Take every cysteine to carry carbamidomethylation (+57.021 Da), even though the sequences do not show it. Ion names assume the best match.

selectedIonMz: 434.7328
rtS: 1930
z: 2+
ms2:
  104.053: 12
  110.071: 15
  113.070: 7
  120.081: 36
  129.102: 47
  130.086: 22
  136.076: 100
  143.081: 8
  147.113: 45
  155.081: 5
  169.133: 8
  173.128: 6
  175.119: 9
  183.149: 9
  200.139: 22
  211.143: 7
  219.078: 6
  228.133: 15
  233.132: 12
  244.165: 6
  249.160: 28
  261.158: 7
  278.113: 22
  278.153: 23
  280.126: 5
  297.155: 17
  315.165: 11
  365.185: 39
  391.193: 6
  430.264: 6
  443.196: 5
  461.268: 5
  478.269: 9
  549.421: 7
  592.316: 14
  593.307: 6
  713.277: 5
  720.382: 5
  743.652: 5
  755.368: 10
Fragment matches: {"136.076": "immonium Y", "129.102": "y1-H2O+", "147.113": "y1+", "365.185": "y3+", "249.160": "a2+", "278.153": "y2+", "278.113": "internal YN", "200.139": "internal NI-CO", "130.086": "y1-NH3+", "297.155": "internal NIS-H2O", "228.133": "internal NI", "592.316": "y5+", "104.053": "immonium M", "315.165": "internal NIS", "755.368": "y6+", "478.269": "y4+", "219.078": "internal SM", "391.193": "b3+"}
First choice: IYNISMK (secure)
Modified residues: none | Molecular formula: C39H65N9O11S | Precursor neutral mass: 867.451 Da | Residues the ladder does not order: none

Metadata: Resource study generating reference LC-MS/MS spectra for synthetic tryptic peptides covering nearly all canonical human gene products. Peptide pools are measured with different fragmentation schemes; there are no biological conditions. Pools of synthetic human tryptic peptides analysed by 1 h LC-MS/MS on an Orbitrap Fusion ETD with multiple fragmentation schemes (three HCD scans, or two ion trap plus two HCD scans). The sample: run type: standard. Spectra were acquired by HCD fragmentation. Sample: chemically synthesised peptides.